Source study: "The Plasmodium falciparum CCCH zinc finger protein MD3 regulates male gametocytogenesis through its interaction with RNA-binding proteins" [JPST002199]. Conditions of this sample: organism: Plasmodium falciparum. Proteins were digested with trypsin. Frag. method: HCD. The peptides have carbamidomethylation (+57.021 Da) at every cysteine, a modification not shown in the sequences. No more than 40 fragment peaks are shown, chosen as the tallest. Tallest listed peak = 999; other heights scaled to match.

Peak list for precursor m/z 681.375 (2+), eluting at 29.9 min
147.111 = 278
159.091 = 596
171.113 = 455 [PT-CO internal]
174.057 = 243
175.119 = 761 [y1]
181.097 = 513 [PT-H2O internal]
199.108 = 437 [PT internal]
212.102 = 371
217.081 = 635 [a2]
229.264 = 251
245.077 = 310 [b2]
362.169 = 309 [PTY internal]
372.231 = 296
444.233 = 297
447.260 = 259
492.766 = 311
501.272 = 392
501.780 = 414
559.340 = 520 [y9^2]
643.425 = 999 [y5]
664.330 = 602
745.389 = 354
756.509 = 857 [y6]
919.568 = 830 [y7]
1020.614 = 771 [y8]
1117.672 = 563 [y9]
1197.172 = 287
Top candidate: DEPTYILNIKR
Certainty: 99%
Chemical formula: C61H100N16O19
Monoisotopic mass: 1360.7351 Da
Intensity explained: 62%
Observed mass: 1360.735 Da
Order taken from the database: D1-E2, L7-K10